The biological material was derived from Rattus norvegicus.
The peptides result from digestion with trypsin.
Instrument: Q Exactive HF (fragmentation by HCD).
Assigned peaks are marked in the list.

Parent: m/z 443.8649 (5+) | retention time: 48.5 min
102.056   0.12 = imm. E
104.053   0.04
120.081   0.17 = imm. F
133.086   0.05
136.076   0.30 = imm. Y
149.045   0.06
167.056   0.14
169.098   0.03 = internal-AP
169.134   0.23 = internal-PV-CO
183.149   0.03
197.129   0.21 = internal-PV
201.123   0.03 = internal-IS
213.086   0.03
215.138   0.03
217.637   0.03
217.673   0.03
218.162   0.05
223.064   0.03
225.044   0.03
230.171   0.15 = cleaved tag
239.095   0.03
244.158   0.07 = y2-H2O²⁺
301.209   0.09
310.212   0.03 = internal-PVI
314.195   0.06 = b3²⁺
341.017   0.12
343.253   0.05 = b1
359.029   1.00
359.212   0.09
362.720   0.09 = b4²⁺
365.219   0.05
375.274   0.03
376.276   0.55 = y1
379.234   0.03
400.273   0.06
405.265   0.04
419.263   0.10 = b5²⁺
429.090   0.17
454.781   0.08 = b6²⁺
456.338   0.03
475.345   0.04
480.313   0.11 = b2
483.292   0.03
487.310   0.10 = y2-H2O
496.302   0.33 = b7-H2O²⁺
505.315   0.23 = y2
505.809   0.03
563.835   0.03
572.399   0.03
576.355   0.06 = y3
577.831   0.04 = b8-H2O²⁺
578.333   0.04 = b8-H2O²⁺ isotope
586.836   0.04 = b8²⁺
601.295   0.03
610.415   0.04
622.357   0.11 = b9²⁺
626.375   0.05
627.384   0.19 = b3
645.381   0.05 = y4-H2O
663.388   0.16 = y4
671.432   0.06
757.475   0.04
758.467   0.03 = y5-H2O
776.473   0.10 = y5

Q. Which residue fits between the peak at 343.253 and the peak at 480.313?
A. With a residue mass of 137.059, histidine (H) matches the gap of 137.060.

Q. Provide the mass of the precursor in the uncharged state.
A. 2214.288 Da, from (m/z − 1.00728) × 5.

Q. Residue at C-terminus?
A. Lysine, K.

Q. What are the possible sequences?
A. (+229.16)-IHFPLATYAPVISAEK(+229.16) (almost certain, 99%)